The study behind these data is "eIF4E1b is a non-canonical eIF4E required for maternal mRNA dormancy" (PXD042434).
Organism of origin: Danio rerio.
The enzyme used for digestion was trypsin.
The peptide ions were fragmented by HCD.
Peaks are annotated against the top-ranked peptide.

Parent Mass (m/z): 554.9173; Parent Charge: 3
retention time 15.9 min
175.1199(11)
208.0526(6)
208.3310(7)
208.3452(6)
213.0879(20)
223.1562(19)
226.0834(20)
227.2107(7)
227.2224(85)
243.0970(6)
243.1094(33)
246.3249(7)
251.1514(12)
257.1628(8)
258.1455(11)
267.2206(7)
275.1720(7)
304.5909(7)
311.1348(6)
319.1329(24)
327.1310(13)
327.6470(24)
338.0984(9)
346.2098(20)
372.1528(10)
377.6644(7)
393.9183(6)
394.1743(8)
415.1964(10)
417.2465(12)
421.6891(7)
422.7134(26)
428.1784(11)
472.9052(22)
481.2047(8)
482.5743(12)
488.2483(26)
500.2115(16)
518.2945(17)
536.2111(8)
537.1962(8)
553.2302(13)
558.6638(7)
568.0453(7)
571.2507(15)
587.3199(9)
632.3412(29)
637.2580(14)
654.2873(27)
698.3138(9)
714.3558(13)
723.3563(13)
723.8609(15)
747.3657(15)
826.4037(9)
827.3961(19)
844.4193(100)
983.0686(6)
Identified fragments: {"internal PD": 213.0879, "b2-NH3": 226.0834, "b2": 243.1094, "y2-H2O": 257.1628, "y2-NH3": 258.1455, "y2": 275.1720, "internal PDN": 327.1310, "y3": 346.2098, "b3": 372.1528, "y4": 417.2465, "y8++": 422.7134, "internal PDNT": 428.1784, "b4": 500.2115, "y5": 518.2945, "b5": 571.2507, "y6": 632.3412, "b6-H2O": 654.2873, "y7": 747.3657, "y8-H2O": 826.4037, "y8-NH3": 827.3961, "y8": 844.4193}
Hits:
1. NQEQATM(ox)PDNTAAQK (confidence 0.99)
Chemical formula: C65H107N21O28S
Error: -0.9 ppm
Share of listed intensity explained: 48%
Bonds covered: 11 of 14
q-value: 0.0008
Precursor neutral mass: 1661.730 Da
Order not fixed by the main ion series: N1-Q2, T6-M7, Q14-K15